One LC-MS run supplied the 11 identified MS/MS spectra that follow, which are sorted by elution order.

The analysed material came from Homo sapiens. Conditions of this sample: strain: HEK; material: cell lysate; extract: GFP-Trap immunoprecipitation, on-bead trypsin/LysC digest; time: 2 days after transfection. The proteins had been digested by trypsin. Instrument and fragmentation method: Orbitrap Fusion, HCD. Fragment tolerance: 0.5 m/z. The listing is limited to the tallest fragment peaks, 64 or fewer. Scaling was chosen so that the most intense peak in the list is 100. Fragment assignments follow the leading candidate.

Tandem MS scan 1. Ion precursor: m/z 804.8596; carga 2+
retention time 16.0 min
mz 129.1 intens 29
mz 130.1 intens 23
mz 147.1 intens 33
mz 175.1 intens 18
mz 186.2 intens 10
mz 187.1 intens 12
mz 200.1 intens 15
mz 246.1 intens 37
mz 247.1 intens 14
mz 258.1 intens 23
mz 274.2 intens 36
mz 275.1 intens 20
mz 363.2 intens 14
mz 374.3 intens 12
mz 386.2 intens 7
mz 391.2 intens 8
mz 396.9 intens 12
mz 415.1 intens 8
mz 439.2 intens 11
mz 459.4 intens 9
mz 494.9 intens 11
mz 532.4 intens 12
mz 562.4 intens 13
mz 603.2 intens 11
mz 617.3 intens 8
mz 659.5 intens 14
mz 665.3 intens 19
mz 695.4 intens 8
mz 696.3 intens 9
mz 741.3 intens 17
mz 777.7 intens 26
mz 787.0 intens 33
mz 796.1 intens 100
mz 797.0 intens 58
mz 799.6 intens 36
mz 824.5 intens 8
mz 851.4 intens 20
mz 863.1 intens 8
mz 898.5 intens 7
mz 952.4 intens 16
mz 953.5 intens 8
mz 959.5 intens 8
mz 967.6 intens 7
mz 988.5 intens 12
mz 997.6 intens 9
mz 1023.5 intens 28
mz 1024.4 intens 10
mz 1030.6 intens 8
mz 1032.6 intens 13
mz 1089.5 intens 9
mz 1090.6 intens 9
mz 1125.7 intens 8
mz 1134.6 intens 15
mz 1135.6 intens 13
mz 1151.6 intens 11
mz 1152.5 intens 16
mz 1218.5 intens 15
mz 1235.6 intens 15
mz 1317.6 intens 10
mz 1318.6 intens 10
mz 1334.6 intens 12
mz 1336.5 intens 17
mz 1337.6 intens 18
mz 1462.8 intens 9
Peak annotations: 129.1 [y1-H2O]; 147.1 [y1]; 258.1 [y2-H2O]; 274.2 [b2-H2O]; 363.2 [y3 or a3]; 374.3 [b3-NH3]; 391.2 [b3]; 494.9 [y8²⁺]; 562.4 [y5]; 603.2 [b5-H2O]; 659.5 [y11²⁺]; 665.3 [y6]; 741.3 [b6-NH3 or y12²⁺]; 796.1 [precursor-H2O²⁺]; 851.4 [y7]; 988.5 [y8]; 1089.5 [y9]; 1218.5 [y10]; 1317.6 [y11]; 1318.6 [y11 13C]
Assignment: QYVETHWCAQSEK
Probability: 90%

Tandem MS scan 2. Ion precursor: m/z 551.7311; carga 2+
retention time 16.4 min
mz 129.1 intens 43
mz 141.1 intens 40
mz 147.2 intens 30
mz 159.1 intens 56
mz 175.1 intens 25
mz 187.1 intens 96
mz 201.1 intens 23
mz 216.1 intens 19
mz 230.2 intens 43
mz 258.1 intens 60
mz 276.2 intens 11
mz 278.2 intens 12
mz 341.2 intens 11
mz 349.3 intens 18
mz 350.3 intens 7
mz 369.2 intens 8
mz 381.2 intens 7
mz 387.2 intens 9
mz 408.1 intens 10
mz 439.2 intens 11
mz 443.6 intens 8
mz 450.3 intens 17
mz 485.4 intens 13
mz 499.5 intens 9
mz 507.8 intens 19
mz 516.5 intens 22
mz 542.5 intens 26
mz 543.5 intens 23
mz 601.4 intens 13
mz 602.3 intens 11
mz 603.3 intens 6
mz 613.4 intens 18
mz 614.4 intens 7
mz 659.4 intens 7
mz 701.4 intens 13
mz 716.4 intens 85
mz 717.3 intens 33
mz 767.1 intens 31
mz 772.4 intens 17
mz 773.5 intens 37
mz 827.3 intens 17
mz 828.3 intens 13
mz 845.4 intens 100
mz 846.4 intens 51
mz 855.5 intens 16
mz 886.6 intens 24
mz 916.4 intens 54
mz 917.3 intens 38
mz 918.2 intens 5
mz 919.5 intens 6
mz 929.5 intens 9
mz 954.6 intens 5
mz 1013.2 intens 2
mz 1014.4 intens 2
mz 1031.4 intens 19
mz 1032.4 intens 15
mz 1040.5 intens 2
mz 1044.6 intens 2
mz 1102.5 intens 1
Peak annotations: 129.1 [y1-H2O]; 147.2 [y1]; 159.1 [a2]; 187.1 [b2]; 230.2 [a3]; 258.1 [b3]; 278.2 [y2]; 349.3 [y3]; 369.2 [b4-H2O]; 387.2 [b4]; 450.3 [y4]; 516.5 [y9²⁺]; 613.4 [y5]; 614.4 [y5 13C]; 716.4 [y6]; 717.3 [y6 13C]; 827.3 [y7-H2O]; 845.4 [y7]; 846.4 [y7 13C]; 916.4 [y8]; 917.3 [y8 13C]; 1014.4 [y9-NH3]; 1031.4 [y9]; 1032.4 [y9 13C]
Assignment: ADAECYTAMK
Probability: 90%

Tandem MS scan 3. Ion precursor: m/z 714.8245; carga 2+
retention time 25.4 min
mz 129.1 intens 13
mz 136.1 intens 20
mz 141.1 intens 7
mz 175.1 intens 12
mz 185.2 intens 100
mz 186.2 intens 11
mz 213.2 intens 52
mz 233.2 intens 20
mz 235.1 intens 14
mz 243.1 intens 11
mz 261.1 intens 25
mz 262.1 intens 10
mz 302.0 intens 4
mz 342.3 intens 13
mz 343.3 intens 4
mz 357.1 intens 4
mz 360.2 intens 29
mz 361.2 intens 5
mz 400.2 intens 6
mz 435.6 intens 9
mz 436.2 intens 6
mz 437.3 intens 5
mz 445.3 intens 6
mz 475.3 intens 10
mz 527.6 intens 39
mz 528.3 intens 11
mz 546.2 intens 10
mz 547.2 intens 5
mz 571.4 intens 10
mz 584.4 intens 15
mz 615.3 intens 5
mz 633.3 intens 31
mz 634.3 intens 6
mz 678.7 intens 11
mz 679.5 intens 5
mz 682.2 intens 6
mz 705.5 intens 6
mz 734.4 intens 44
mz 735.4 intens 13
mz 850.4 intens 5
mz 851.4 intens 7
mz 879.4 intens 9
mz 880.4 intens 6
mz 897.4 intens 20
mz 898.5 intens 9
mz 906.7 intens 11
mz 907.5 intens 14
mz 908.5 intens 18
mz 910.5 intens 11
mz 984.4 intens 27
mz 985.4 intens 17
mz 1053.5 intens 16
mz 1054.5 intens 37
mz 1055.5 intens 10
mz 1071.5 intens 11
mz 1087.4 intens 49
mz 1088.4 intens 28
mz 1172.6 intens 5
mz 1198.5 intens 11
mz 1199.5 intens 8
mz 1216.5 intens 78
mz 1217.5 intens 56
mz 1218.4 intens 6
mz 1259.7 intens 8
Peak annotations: 136.1 [imm(Y)]; 175.1 [y1]; 185.2 [a2]; 213.2 [b2]; 342.3 [b3]; 360.2 [y3]; 361.2 [y3 13C]; 445.3 [b4]; 475.3 [y4]; 546.2 [y5]; 615.3 [y6-H2O]; 633.3 [y6]; 634.3 [y6 13C]; 734.4 [y7]; 735.4 [y7 13C]; 879.4 [y8-H2O]; 897.4 [y8]; 898.5 [y8 13C]; 984.4 [y9]; 985.4 [y9 13C]; 1087.4 [y10]; 1088.4 [y10 13C]; 1198.5 [y11-H2O]; 1216.5 [y11]; 1217.5 [y11 13C]
Assignment: VIECSYTSADGQR
Probability: 90%

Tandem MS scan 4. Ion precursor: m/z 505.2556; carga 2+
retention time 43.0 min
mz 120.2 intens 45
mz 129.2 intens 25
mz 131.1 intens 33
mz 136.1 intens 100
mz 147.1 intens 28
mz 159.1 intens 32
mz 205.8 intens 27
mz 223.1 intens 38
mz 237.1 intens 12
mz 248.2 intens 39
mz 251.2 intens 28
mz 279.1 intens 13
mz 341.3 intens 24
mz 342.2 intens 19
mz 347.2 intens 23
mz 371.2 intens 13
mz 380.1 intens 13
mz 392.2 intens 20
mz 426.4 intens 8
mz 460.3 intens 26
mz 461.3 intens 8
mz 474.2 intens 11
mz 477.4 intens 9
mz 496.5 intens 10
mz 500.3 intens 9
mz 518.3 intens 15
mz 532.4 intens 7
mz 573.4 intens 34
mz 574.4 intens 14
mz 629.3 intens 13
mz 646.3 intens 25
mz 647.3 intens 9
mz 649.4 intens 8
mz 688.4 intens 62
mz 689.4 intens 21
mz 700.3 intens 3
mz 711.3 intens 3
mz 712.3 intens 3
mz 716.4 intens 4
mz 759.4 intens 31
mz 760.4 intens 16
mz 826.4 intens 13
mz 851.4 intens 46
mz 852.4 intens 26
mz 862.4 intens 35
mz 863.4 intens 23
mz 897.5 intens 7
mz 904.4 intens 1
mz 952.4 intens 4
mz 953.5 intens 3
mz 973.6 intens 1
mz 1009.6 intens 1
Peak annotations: 129.2 [y1-H2O]; 147.1 [y1]; 223.1 [a2]; 251.2 [b2]; 371.2 [y3-H2O or y6-H2O²⁺]; 380.1 [y6²⁺]; 474.2 [b4-H2O]; 496.5 [precursor-H2O²⁺]; 500.3 [y4-H2O]; 518.3 [y4]; 629.3 [y5-NH3]; 646.3 [y5]; 647.3 [y5 13C]; 716.4 [b6-H2O]; 759.4 [y6]; 760.4 [y6 13C]; 862.4 [y7]
Assignment: FCIQEIEK
Probability: 90%

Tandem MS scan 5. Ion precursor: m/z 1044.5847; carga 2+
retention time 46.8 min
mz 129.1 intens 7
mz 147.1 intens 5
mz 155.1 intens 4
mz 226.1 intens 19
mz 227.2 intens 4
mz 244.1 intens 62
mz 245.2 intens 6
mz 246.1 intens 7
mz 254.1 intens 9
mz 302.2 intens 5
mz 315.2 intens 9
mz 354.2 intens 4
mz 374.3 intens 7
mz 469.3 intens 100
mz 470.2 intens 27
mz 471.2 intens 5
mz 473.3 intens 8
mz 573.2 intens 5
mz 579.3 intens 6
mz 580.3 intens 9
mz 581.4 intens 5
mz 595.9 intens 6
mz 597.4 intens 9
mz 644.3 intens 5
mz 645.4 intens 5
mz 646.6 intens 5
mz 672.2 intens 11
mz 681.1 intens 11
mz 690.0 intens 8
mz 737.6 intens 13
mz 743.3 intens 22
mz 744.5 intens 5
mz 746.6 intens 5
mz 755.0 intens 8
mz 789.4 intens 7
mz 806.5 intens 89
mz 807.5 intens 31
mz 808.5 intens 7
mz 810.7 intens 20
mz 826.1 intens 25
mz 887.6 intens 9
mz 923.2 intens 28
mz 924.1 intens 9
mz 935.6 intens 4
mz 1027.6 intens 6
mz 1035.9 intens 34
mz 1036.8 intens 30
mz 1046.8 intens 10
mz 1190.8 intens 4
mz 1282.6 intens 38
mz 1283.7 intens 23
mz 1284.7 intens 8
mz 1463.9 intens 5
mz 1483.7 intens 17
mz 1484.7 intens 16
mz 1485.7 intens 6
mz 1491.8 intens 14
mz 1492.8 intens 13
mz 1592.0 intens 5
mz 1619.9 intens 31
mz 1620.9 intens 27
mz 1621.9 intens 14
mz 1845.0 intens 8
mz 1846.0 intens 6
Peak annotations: 147.1 [y1]; 226.1 [a2 or y2-H2O]; 244.1 [y2]; 254.1 [b2]; 315.2 [y3]; 469.3 [y5]; 470.2 [y5 13C]; 579.3 [y6-H2O]; 580.3 [y6-NH3]; 581.4 [y6-NH3 13C]; 595.9 [b11²⁺]; 597.4 [y6]; 690.0 [b13²⁺]; 746.6 [b14²⁺]; 789.4 [b7-NH3]; 806.5 [b7]; 807.5 [b7 13C]; 810.7 [b15²⁺]; 887.6 [b17²⁺]; 923.2 [b18²⁺]; 1035.9 [precursor-H2O²⁺]; 1190.8 [b11]; 1282.6 [y13]; 1283.7 [y13 13C]; 1463.9 [a14]; 1491.8 [b14]; 1492.8 [b14 13C]; 1619.9 [b15]; 1620.9 [b15 13C]; 1845.0 [b18]; 1846.0 [b18 13C]
Assignment: RPKPLVDPACITSIQPGAPK
Probability: 90%

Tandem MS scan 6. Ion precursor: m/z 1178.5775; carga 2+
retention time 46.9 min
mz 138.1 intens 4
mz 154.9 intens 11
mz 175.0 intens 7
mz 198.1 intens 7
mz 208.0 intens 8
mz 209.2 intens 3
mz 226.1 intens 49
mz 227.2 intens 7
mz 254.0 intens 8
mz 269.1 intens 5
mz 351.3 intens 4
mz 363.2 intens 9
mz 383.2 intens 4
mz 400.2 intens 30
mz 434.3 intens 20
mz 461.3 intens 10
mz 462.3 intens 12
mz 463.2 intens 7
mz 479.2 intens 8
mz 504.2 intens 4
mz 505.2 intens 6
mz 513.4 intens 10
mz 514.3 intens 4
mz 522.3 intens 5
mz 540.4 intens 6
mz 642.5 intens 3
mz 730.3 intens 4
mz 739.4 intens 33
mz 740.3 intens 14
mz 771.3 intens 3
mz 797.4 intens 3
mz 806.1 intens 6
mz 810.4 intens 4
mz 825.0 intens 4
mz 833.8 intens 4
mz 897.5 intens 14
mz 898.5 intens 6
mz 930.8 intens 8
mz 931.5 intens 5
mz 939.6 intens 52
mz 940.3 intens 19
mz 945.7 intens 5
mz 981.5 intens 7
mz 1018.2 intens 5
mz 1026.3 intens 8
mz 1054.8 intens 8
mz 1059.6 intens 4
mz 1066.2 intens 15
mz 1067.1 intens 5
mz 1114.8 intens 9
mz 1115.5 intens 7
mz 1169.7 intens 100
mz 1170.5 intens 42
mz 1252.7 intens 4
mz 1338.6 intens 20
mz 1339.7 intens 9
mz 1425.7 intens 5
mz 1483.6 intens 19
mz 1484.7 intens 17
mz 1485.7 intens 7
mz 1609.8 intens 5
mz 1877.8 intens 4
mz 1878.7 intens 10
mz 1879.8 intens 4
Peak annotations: 175.0 [y1]; 198.1 [a2]; 208.0 [b2-H2O]; 226.1 [b2]; 363.2 [b4-NH3]; 383.2 [y3-NH3]; 400.2 [y3]; 461.3 [b5-H2O]; 462.3 [b5-NH3]; 479.2 [b5]; 513.4 [y4]; 514.3 [y4 13C]; 642.5 [y5]; 730.3 [b8-NH3]; 739.4 [y6]; 740.3 [y6 13C]; 810.4 [y7]; 825.0 [y16-H2O²⁺]; 897.5 [y8]; 898.5 [y8 13C]; 930.8 [y18-H2O²⁺]; 931.5 [b10]; 939.6 [y18²⁺]; 1066.2 [y21²⁺]; 1114.8 [y22²⁺]; 1115.5 [b12]; 1169.7 [precursor-H2O²⁺]; 1338.6 [y12]; 1339.7 [y12 13C]; 1425.7 [y13]; 1609.8 [y15]; 1877.8 [y18]
Assignment: QPPGVPNGPSSPTNESAPELPQR
Probability: 99%

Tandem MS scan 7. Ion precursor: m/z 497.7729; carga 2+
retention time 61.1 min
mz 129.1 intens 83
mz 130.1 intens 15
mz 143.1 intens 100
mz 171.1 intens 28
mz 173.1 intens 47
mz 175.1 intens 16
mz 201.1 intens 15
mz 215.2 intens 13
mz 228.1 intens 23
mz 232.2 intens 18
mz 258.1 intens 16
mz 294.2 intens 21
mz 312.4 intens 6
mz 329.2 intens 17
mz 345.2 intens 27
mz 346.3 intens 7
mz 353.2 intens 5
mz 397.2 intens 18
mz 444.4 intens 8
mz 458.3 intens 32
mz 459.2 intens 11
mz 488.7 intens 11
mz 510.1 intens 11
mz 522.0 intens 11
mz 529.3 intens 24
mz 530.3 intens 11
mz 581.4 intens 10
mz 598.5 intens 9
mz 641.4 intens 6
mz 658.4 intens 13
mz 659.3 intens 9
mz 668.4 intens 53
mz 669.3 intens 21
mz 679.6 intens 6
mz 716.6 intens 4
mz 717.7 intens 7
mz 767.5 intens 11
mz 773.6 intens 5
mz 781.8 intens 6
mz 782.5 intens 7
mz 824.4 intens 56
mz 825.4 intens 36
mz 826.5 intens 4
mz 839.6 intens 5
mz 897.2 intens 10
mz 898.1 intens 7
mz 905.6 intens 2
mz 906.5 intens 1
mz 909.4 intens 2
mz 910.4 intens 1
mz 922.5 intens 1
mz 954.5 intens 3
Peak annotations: 129.1 [y1-H2O]; 143.1 [a2]; 171.1 [b2]; 228.1 [b3]; 294.2 [y2]; 397.2 [y3]; 488.7 [precursor-H2O²⁺]; 510.1 [y4]; 581.4 [y5]; 598.5 [b7]; 668.4 [y6]; 669.3 [y6 13C]; 767.5 [y7]; 824.4 [y8]; 825.4 [y8 13C]
Assignment: GLGVSALCFK
Probability: 90%

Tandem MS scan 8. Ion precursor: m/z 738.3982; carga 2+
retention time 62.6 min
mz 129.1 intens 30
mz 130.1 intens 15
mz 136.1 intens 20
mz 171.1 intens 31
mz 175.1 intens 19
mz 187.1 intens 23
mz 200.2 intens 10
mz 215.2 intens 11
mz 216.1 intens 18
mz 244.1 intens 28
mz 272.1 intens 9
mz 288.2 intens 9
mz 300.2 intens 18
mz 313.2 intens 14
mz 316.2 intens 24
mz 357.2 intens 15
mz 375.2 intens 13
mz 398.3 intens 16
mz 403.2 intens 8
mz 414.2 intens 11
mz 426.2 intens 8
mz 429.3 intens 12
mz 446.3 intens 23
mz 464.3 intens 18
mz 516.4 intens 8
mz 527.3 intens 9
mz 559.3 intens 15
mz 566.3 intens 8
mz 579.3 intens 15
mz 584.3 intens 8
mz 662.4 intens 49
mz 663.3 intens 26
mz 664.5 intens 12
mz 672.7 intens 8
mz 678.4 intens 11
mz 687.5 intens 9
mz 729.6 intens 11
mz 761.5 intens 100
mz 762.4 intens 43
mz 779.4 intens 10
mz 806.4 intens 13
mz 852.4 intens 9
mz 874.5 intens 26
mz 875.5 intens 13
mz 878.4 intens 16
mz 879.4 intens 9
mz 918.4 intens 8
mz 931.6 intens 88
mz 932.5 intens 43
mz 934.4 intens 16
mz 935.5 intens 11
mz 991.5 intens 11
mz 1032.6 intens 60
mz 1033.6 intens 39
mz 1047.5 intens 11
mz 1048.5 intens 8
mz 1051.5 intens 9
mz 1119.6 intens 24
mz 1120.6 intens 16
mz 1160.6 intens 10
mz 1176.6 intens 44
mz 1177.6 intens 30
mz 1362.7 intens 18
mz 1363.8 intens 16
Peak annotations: 171.1 [b2]; 175.1 [y1]; 272.1 [a3]; 300.2 [b3]; 357.2 [b4]; 375.2 [y3]; 426.2 [b5-H2O]; 429.3 [y4-NH3]; 446.3 [y4]; 527.3 [b6-H2O]; 559.3 [y5]; 584.3 [b7-H2O]; 662.4 [y6]; 663.3 [y6 13C]; 729.6 [precursor-H2O²⁺]; 761.5 [y7]; 762.4 [y7 13C]; 874.5 [y8]; 875.5 [y8 13C]; 931.6 [y9]; 932.5 [y9 13C]; 1032.6 [y10]; 1033.6 [y10 13C]; 1119.6 [y11]; 1120.6 [y11 13C]; 1176.6 [y12]; 1177.6 [y12 13C]; 1362.7 [y14]; 1363.8 [y14 13C]
Assignment: IGEGSTGIVCIATVR
Probability: 90%

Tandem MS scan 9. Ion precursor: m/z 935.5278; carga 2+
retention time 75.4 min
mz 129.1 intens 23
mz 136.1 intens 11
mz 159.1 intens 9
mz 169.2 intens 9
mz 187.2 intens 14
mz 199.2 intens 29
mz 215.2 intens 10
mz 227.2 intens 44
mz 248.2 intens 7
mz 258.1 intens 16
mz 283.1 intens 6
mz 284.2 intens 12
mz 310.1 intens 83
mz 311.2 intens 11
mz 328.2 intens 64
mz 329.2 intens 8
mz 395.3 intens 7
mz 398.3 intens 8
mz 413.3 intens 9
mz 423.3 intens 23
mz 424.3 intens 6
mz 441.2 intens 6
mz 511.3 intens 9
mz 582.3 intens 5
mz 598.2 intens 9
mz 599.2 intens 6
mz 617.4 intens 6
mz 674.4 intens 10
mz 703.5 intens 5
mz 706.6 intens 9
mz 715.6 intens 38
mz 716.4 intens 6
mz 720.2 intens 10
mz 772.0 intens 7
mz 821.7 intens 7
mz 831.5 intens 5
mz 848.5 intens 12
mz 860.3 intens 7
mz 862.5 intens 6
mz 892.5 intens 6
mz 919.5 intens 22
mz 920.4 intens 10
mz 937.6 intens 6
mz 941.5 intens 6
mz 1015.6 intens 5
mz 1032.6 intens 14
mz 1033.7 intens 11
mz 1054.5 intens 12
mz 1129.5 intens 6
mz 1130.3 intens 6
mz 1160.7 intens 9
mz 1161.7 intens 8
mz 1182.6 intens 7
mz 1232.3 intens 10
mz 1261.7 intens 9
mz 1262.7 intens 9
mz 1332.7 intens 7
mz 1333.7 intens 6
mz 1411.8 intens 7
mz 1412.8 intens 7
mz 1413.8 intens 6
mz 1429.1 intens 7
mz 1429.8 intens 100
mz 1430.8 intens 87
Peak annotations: 129.1 [y1-H2O]; 199.2 [a2]; 227.2 [b2]; 248.2 [y2]; 310.1 [b3-H2O]; 328.2 [b3]; 413.3 [a4]; 423.3 [b4-H2O]; 441.2 [b4]; 617.4 [y5]; 703.5 [y6-NH3]; 706.6 [y13-H2O²⁺]; 715.6 [y13²⁺]; 772.0 [y14²⁺]; 831.5 [y7-NH3]; 848.5 [y7]; 919.5 [y8]; 920.4 [y8 13C]; 1015.6 [y9-NH3]; 1032.6 [y9]; 1033.7 [y9 13C]; 1160.7 [y10]; 1161.7 [y10 13C]; 1261.7 [y11]; 1262.7 [y11 13C]; 1332.7 [y12]; 1333.7 [y12 13C]; 1411.8 [y13-H2O]; 1412.8 [y13-NH3]; 1413.8 [y13-NH3 13C]; 1429.8 [y13]; 1430.8 [y13 13C]
Assignment: IITIPATQLAQCQLQTK
Probability: 90%

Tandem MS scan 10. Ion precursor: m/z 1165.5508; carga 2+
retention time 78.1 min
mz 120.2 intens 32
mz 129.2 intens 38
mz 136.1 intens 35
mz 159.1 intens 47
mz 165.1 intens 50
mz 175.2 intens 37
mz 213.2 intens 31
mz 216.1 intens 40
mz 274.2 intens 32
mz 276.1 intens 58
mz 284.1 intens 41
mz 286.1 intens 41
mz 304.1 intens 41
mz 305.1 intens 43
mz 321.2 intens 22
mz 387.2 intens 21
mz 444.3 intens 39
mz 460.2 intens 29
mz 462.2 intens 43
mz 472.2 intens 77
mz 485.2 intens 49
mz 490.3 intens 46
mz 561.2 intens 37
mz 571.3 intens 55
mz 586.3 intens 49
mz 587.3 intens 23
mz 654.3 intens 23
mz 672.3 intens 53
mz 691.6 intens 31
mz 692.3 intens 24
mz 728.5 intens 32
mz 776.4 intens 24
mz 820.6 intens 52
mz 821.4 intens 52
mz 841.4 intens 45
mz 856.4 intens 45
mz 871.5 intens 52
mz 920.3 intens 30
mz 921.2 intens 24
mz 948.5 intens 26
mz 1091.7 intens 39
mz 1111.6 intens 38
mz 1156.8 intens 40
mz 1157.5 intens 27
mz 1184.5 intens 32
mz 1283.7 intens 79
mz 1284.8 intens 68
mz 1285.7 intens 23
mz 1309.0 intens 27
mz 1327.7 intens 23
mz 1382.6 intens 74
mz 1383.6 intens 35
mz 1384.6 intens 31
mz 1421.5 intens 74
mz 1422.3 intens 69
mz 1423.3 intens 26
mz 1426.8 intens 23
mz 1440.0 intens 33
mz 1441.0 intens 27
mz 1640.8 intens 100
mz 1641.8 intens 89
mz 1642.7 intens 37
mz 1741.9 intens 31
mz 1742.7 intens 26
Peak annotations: 129.2 [y1-H2O]; 136.1 [imm(Y)]; 159.1 [imm(W)]; 276.1 [a3]; 286.1 [b3-H2O]; 304.1 [b3]; 305.1 [y3]; 462.2 [a4]; 472.2 [b4-H2O]; 490.3 [b4]; 571.3 [b5-H2O]; 672.3 [b6-H2O]; 691.6 [y6]; 820.6 [y7 or b14²⁺]; 871.5 [y15²⁺]; 948.5 [y8]; 1111.6 [y9]; 1156.8 [precursor-H2O²⁺]; 1327.7 [y11]; 1382.6 [b12]; 1383.6 [b12 13C]; 1640.8 [y14]; 1641.8 [y14 13C]; 1741.9 [y15]; 1742.7 [y15 13C]
Assignment: ESSWVTPESCLYKESWLTGK
Probability: 90%

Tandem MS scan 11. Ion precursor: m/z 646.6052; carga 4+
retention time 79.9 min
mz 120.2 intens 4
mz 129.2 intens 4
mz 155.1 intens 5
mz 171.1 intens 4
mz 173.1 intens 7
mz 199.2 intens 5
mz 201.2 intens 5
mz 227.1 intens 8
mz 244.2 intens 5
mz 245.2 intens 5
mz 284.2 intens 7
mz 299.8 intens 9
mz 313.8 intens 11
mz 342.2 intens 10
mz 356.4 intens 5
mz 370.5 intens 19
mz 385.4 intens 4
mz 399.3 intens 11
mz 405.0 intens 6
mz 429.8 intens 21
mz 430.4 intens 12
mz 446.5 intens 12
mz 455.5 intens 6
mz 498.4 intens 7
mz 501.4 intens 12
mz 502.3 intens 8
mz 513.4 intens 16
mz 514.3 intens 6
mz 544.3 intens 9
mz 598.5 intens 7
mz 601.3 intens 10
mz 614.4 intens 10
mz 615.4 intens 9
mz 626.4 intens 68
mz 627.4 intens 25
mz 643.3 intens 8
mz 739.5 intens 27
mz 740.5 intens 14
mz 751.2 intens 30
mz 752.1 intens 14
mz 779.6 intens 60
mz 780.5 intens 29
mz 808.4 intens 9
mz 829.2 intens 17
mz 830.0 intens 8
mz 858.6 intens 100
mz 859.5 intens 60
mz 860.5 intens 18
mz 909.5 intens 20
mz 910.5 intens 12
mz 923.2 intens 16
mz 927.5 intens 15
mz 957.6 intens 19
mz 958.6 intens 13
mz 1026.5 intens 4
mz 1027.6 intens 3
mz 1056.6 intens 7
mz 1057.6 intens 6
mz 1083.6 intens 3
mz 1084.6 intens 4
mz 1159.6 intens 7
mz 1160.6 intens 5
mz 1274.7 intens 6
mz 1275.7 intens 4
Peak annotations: 120.2 [imm(F)]; 129.2 [y1-H2O]; 227.1 [y2-NH3]; 244.2 [y2]; 313.8 [b6²⁺]; 370.5 [b7²⁺]; 429.8 [y7²⁺]; 501.4 [y4]; 513.4 [b5]; 514.3 [b5 13C]; 598.5 [a6]; 614.4 [y5]; 626.4 [b6]; 627.4 [b6 13C]; 739.5 [b7]; 740.5 [b7 13C]; 751.2 [y13²⁺]; 779.6 [y14²⁺]; 808.4 [b8-H2O]; 829.2 [y15²⁺]; 858.6 [y7]; 859.5 [y7 13C]; 909.5 [b9-H2O]; 923.2 [y17²⁺]; 927.5 [b9]; 957.6 [y8]; 958.6 [y8 13C]; 1026.5 [b10]; 1027.6 [b10 13C]; 1056.6 [y9]; 1057.6 [y9 13C]; 1159.6 [y10]; 1160.6 [y10 13C]; 1274.7 [y11]; 1275.7 [y11 13C]
Assignment: GRAEVLISTVGPEDCVVPFLTRPK
Probability: 90%